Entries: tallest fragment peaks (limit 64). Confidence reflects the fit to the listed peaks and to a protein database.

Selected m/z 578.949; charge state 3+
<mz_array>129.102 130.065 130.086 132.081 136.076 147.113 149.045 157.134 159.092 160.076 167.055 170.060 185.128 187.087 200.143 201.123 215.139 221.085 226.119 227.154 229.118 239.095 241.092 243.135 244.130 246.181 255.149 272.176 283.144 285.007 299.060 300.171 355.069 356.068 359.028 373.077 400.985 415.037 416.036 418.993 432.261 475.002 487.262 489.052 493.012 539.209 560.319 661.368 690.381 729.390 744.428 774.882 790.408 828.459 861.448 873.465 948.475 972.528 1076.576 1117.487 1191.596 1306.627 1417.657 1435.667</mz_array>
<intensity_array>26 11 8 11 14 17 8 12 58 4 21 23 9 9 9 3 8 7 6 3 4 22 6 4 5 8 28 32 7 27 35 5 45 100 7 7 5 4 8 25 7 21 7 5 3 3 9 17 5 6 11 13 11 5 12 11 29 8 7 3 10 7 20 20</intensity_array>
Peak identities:
- y1, 147.113
- y2, 246.181
- y3, 432.261
- y5, 560.319
- y6, 661.368
- y7, 790.408
- y8, 861.448
- y9, 948.475
- y10, 1076.576
- y11, 1191.596
- y12, 1306.627
- y13, 1435.667
- y14^2, 774.882
- b2, 300.171
- y1-H2O, 129.102
- y1-NH3, 130.086
- y13-H2O, 1417.657
- a2, 272.176
- immonium W, 159.092
Rank 1: WLEDDKSAETGAWVK
How sure: high, 99%
Modifications: none; Formula: C78H115N19O26; Bonds covered: 13 of 14; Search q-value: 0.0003; Measured neutral mass: 1733.825 Da; Stretches of unproven order: G11-A12

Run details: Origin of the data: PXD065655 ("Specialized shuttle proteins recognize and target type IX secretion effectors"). The sample was obtained from Flavobacterium johnsoniae. Sample details: strain: CJ1827 (streptomycin-resistant derivative of ATCC 17061); material: cell lysate; medium: Casitone Yeast Extract (CYE); extract: anti-GFP co-immunoprecipitation after DSSO cross-linking. Proteolytic enzyme: trypsin. The instrument used was Q Exactive Plus. These are deconvoluted peaks, so an ion of higher charge, the precursor included, can appear at its 1+ m/z.